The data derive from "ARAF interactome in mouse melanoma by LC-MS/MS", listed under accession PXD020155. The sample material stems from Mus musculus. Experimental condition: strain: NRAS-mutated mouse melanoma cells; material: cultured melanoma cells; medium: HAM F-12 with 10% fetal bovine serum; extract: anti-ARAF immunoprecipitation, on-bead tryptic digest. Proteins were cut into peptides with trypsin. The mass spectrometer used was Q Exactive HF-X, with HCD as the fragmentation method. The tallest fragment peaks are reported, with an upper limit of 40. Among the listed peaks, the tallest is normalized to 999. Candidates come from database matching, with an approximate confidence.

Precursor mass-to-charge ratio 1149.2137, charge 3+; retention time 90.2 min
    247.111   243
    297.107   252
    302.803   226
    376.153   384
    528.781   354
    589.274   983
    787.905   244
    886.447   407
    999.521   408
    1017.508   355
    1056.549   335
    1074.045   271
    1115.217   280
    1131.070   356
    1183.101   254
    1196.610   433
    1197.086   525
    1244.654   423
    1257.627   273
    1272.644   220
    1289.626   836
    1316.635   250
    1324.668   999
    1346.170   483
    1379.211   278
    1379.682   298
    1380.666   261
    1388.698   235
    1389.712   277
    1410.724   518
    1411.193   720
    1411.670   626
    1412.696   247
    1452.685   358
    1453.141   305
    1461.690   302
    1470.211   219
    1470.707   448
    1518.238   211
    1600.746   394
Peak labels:
297.11: y2 +DY
1380.67: y25(2+)
247.11: b2 +M[+15.9949]V
589.27: b5 +RAD
886.45: b8 +PSL
999.52: b9 +L
1056.55: b10 +G
528.78: b10(2+)
1389.71: b13 +FSV
787.91: b15(2+) +NA
1017.51: b19(2+)
1074.05: b20(2+) +L
1131.07: b21(2+) +N
1196.61: b22(2+) +M
1289.63: b24(2+) +GE
1346.17: b25(2+) +I
1272.64: b12-H2O
1452.69: b27-NH3(2+)
Peptide: M[+15.9949]VRADPSLLGFSVNASSERLNMGEIETLDDY
Match confidence: 0.99
Explained intensity: 46% | Source protein: GRB10-interacting GYF protein 2 (Gigyf2, Q6Y7W8) | Observed mass: 3444.619 Da